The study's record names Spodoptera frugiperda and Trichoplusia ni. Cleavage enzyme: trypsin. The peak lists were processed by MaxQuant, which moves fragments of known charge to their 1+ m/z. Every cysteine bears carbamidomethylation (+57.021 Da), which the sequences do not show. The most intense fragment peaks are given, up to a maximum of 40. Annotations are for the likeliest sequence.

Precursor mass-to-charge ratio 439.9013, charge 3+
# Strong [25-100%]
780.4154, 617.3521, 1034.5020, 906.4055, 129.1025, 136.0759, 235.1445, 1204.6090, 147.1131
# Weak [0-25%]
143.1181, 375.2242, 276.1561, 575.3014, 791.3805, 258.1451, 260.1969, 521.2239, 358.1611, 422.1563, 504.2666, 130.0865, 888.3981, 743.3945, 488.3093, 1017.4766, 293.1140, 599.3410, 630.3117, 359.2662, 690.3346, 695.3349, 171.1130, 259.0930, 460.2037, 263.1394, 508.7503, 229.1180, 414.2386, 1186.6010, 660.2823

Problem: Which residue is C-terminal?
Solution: It is lysine (K).

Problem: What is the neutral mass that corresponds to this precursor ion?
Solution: It comes to 1316.682 Da, via (m/z − 1.00728) × 3.

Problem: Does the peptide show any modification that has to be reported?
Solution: Negative.

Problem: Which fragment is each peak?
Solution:
ion	m/z
y(1) +K	147.1131
y(2) +E	276.1561
y(3) +V	375.2242
y(4) +E	504.2666
y(5) +A	575.3014
y(6) +D	690.3346
y(7) +T	791.3805
y(8) +D	906.4055
y(9) +K	1034.5020
y(11) +GI	1204.6090
b(2) +LG	171.1130
b(7)	743.3945
y(1)-H2O	129.1025
y(1)-NH3	130.0865
y(2)-H2O	258.1451
y(8)-H2O	888.3981
y(9)-NH3	1017.4766
y(9)-H2O++	508.7503
y(11)-H2O	1186.6010
a(2)	143.1181
int(EV)	229.1180
int(EVE)	358.1611
int(GIKD)	414.2386
int(KDTD)	460.2037

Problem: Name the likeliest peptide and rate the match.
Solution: LGIKDTDAEVEK 99%

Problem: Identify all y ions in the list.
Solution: y1, y2, y3, y4, y5, y6, y7, y8, y9 and y11.

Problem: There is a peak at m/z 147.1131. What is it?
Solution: The peak at m/z 147.1131 belongs to y(1), i.e. the last residue (K), charge 1+.